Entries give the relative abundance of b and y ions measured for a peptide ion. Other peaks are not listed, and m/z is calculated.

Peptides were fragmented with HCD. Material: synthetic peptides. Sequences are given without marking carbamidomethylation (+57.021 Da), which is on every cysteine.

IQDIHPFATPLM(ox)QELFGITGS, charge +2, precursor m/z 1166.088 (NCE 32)
242.150	0.205 "b2"
264.119	0.403 "y3"
357.177	0.373 "b3"
377.203	0.051 "y4"
434.225	0.051 "y5"
470.261	0.151 "b4"
581.293	0.184 "y6"
607.320	0.778 "b5"
617.335	0.130 "b11²⁺"
690.853	0.213 "b12²⁺"
694.377	0.062 "y7"
704.373	0.054 "b6"
754.882	0.174 "b13²⁺"
819.403	0.620 "b14²⁺"
823.420	0.088 "y8"
851.441	0.243 "b7"
875.945	0.098 "b15²⁺"
922.478	0.499 "b8"
949.479	0.070 "b16²⁺"
977.990	0.078 "b17²⁺"
1023.526	1.000 "b9"
1045.517	0.059 "y19²⁺"
1120.579	0.077 "b10"
1233.663	0.493 "b11"
1380.698	0.449 "b12"
1508.757	0.088 "b13"
1637.799	0.197 "b14"
1750.883	0.096 "b15"
1897.952	0.070 "b16"

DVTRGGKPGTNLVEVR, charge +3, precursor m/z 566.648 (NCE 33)
175.119	0.564 "y1"
215.103	0.145 "b2"
274.187	1.000 "y2"
403.230	0.293 "y3"
406.225	0.076 "b8²⁺"
434.735	0.067 "b9²⁺"
485.259	0.122 "b10²⁺"
492.777	0.398 "y9²⁺"
502.298	0.653 "y4"
585.336	0.144 "y11²⁺"
586.294	0.149 "b6"
598.823	0.117 "b12²⁺"
615.382	0.317 "y5"
712.878	0.355 "b14²⁺"
714.389	0.747 "b7"
729.425	0.405 "y6"
742.421	0.138 "y14²⁺"
762.412	0.084 "b15²⁺"
830.473	0.213 "y7"
887.495	0.222 "y8"
984.547	0.227 "y9"

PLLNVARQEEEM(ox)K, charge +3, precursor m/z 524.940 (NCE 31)
147.113	0.063 "y1"
211.144	0.343 "b2"
294.148	0.126 "y2"
324.228	0.050 "b3"
382.742	0.010 "b7²⁺"
405.171	0.025 "y6²⁺"
423.191	0.020 "y3"
438.271	0.032 "b4"
483.221	0.012 "y7²⁺"
511.293	0.029 "b9²⁺"
518.740	0.065 "y8²⁺"
537.340	0.024 "b5"
552.233	0.030 "y4"
568.274	0.053 "y9²⁺"
575.814	0.039 "b10²⁺"
625.296	0.318 "y10²⁺"
640.336	0.065 "b11²⁺"
681.276	0.010 "y5"
681.838	1.000 "y11²⁺"
738.380	0.503 "y12²⁺"
764.478	0.007 "b7"
965.436	0.007 "y7"
1021.579	0.007 "b9"
1036.473	0.022 "y8"
1135.541	0.011 "y9"
1249.584	0.006 "y10"

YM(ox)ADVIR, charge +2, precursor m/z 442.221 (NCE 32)
175.119	0.198 "y1"
288.203	0.060 "y2"
311.106	0.083 "b2"
360.689	0.014 "y6²⁺"
382.143	0.011 "b3"
387.271	0.362 "y3"
497.170	0.010 "b4"
502.298	0.215 "y4"
573.336	1.000 "y5"
596.238	0.002 "b5"
720.371	0.184 "y6"

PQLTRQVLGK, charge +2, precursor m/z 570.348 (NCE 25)
147.113	0.397 "y1"
204.134	1.000 "y2"
226.119	0.735 "b2"
317.218	0.461 "y3"
339.203	0.166 "b3"
362.709	0.107 "b6²⁺"
412.243	0.507 "b7²⁺"
416.287	0.055 "y4"
440.250	0.040 "b4"
457.793	0.067 "y8²⁺"
468.785	0.486 "b8²⁺"
497.296	0.206 "b9²⁺"
521.822	0.538 "y9²⁺"
544.345	0.043 "y5"
596.352	0.074 "b5"
700.446	0.115 "y6"
724.410	0.066 "b6"
801.494	0.272 "y7"
823.478	0.515 "b7"
914.578	0.799 "y8"
936.562	0.954 "b8"
993.584	0.325 "b9"
1042.637	0.163 "y9"